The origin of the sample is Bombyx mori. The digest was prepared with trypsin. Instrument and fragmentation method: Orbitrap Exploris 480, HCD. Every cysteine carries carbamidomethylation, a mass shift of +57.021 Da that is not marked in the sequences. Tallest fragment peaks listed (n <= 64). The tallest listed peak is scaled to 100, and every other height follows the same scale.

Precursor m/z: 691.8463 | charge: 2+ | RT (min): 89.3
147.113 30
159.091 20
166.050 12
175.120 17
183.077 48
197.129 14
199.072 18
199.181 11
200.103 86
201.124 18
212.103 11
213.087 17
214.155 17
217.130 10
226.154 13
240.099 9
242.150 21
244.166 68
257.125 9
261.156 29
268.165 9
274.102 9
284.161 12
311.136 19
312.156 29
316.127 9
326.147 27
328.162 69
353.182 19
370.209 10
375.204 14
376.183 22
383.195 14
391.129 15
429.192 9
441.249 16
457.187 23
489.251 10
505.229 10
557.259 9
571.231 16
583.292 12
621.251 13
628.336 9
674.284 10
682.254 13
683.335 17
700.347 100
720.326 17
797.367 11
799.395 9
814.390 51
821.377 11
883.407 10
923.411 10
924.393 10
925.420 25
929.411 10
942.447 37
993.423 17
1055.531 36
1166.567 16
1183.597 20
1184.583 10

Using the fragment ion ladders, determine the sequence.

The neutral mass of the precursor (m/z 691.8463, 2+) is 1381.678 Da.

y series, read from the C-terminus, starting from water plus a proton (19.018):
y1 147.113: +128.095 = K
y2 244.166: +97.053 = P
y3 375.204: +131.038 = M
y4 489.251: +114.047 = N
y6 700.347: +211.096 = possibly N + P (order not shown)
y7 814.390: +114.043 = N
y8 942.447: +128.057 = Q
y9 1055.531: +113.084 = L/I
y10 1183.597: +128.066 = Q
Last y ion to MH+: 199.09 = possibly A + Q (order not shown)

b series read N-terminus first; origin at a proton (1.007):
b2 200.103: +199.096 = possibly A + Q (order not shown)
b3 328.162: +128.059 = Q
b4 441.249: +113.087 = L/I

Result: [199.096 Da]QLQN[211.096 Da]NMPK, incomplete where a mass is shown. L stands for leucine or isoleucine, which have the same mass.

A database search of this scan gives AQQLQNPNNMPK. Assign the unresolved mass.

199.096 Da is AQ, whose residues add up to 199.096.
211.096 Da is PN, whose residues add up to 211.096.
The whole peptide comes to 1381.677 Da, against 1381.678 measured.

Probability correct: 0.99
Fragment matches: 147.11 [y(1)] | 183.08 [b(2)-17] | 200.10 [b(2)] | 212.10 [internal NP] | 214.16 [internal QL-28] | 226.15 [y(2)-18] | 242.15 [internal QL] | 244.17 [y(2)] | 257.13 [internal QQ] | 311.14 [b(3)-17] | 326.15 [internal NPN] | 328.16 [b(3)] | 370.21 [internal QQL] | 375.20 [y(3)] | 441.25 [b(4)] | 457.19 [internal PNNM] | 489.25 [y(4)] | 700.35 [y(6)] | 797.37 [y(7)-17] | 814.39 [y(7)] | 925.42 [y(8)-17] | 942.45 [y(8)] | 1055.53 [y(9)] | 1166.57 [y(10)-17] | 1183.60 [y(10)]